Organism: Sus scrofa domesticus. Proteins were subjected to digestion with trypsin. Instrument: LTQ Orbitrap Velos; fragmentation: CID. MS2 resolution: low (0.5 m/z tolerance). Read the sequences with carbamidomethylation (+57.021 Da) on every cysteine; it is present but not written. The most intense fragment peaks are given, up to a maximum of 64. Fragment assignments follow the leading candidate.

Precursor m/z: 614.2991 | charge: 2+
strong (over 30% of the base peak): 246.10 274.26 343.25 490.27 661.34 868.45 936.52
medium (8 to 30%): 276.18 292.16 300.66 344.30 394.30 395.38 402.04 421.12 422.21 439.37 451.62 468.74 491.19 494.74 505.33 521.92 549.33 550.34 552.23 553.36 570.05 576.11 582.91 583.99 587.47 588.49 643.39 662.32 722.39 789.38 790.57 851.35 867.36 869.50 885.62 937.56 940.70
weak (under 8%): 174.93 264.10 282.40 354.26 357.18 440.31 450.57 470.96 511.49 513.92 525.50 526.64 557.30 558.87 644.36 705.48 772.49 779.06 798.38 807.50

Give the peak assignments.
{"y2": 246.10, "a2": 264.10, "b2-H2O": 274.26, "b2": 292.16, "y3": 343.25, "y7²⁺": 395.38, "b3-H2O": 421.12, "b3-NH3": 422.21, "y8²⁺": 468.74, "y4": 490.27, "y4 M+1": 491.19, "b4-H2O": 549.33, "y9²⁺ or b4-NH3": 550.34, "y6": 661.34, "y6 M+1": 662.32, "y7-NH3": 772.49, "y7": 789.38, "y7 M+1": 790.57, "b7-H2O": 867.36, "y8": 936.52, "y8 M+1": 937.56}

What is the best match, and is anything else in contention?
QYFQGNFPAR
Estimated confidence: 0.99

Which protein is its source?
2-iminobutanoate/2-iminopropanoate deaminase (RIDA, A0A8D0NPR8), residues 98 to 107.